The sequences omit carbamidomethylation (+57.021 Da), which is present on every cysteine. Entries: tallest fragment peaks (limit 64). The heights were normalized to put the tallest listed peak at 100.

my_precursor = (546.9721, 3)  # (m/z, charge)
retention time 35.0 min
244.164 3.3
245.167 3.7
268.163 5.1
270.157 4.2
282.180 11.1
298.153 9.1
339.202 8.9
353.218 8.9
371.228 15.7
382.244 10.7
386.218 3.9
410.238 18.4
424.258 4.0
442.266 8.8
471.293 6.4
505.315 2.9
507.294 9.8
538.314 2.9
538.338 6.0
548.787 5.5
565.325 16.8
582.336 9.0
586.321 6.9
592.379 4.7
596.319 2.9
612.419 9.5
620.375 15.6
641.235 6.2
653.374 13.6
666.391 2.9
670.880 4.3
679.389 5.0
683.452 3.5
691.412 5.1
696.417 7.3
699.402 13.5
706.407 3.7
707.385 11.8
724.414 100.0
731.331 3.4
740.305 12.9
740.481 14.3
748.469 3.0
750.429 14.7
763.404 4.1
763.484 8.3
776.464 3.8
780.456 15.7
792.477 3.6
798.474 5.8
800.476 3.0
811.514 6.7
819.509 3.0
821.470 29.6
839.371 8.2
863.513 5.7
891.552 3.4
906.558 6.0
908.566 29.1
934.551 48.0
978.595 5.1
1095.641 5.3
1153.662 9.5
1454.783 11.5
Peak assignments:
y2 244.16
y10²⁺ 505.32
y5 612.42
y6 683.45
b7 731.33
y7 740.48
y15²⁺ 763.40
y8 811.51
y9-NH3 891.55
y9 908.57
y12 1153.66
y14 1454.78
Proposed peptides:
* LADWGSTPAGALVRPK 0.99
PTMs: none; Chemical formula: C74H119N21O21; Mass error: +3.4 ppm; Bonds covered: 10 of 15; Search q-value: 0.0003; Organism: Caulobacter vibrioides; Order taken from the database: D3-W4, G5-S6, L12-R14, P15-K16
Another precursor seems to contribute: AMGHEDVVVLDGGLPK (3+, m/z 546.28): y5 471.29, y6 586.32, b6 641.24, y7 699.40, b7 740.31, y8 798.47, b8 839.37

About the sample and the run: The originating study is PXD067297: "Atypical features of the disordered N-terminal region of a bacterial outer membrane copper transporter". Species sampled: Caulobacter vibrioides NA1000. Recorded for this sample: strain: NA1000; medium: PYE. The proteins underwent trypsin digestion. Note that the instrument was timsTOF Pro.